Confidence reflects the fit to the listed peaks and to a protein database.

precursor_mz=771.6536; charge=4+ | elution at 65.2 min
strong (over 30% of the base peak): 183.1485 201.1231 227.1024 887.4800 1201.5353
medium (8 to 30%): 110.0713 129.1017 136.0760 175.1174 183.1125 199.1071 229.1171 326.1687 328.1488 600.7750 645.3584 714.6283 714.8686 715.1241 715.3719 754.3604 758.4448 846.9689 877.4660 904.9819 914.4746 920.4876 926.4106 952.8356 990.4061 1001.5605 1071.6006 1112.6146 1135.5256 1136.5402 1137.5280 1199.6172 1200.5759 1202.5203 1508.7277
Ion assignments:
a2 201.1231
y7 887.4800
b2 229.1171
b3 326.1687
imm H 110.0713
y9 1071.6006
y1 175.1174
y5 645.3584
y6 758.4448
internal-PET 328.1488
y14^2 846.9689
y20-17^2 1199.6172
Likeliest peptide: DLPETLN(deam)ELHLDHN(deam)KIQAIELEDLLR (0.60) or DLPETLN(deam)ELHLDHNKIQ(deam)AIELEDLLR (0.15) or DLPETLNELHLDHN(deam)KIQ(deam)AIELEDLLR (0.10)
Taxon: Homo sapiens | Neutral mass: 3082.585 Da

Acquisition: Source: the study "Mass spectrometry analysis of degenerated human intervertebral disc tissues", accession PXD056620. Taxonomy: Homo sapiens. FFPE sections lysed in SDS/TEAB, sonicated, S-Trap trypsin digestion, R3 desalting; nanoLC (UltiMate 3000) on Q Exactive HF Orbitrap, DDA, label-free. The sample: material: intervertebral disc; clinical group: degenerative disc disease. Protease for the digest: trypsin. The measurements used Q Exactive HF as the mass spectrometer and HCD for fragmentation.